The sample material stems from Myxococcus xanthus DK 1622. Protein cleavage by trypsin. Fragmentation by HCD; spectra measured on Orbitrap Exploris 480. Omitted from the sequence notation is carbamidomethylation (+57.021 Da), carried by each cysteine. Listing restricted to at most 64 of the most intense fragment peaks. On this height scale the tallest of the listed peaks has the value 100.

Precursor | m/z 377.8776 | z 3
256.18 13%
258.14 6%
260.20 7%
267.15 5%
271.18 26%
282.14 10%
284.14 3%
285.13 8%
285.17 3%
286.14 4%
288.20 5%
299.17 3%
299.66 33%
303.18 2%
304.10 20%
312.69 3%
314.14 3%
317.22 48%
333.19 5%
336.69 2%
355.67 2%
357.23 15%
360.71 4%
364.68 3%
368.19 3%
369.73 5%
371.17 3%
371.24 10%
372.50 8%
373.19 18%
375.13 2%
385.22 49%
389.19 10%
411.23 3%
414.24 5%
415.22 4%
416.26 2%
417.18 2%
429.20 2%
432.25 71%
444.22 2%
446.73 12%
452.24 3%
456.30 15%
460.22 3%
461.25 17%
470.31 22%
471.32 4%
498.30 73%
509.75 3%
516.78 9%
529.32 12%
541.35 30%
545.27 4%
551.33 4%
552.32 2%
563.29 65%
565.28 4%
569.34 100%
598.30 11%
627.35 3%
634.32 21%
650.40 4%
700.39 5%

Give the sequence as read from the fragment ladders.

The precursor is at m/z 377.8776, its charge is 3+, and its neutral mass is 1130.611 Da.

y ladder (C-terminus first), start = water + proton (19.018):
y2 260.20: +241.18 = maybe K + L/I; order not shown
y3 317.22: +57.02 = G
y4 432.25: +115.03 = D
y5 563.29: +131.04 = M
y6 634.32: +71.03 = A
Last y ion to whole peptide (MH+): 497.30 = an unread stretch

With a proton (1.007) as the starting point, the b ladder from the N-terminus reads:
b2 256.18: +255.17 = maybe R + V; order not shown
b3 385.22: +129.04 = E
b4 498.30: +113.08 = L/I
b5 569.34: +71.04 = A
b6 700.39: +131.05 = M

Putting the steps together: [255.17 Da]ELAMDG[241.18 Da]. This is not a full sequence. Leu and Ile weigh the same, so both are written L.

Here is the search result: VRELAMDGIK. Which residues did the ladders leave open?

Gap 255.17 -> VR (255.170)
Gap 241.18 -> IK (241.179)
Total: 1130.612 Da calculated, 1130.611 Da from the precursor.

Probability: 0.99
Fragment assignments: 256.18: b2; 260.20: y2; 282.14: y5++; 285.17: b5++; 286.14: int. DGI; 304.10: int. MDG; 317.22: y3; 357.23: a3; 375.13: int. AMDG; 385.22: b3; 414.24: y4-H2O; 415.22: y4-NH3; 432.25: y4; 470.31: a4; 498.30: b4; 516.78: y9++; 541.35: a5; 545.27: y5-H2O; 551.33: b5-H2O; 563.29: y5; 569.34: b5; 634.32: y6; 700.39: b6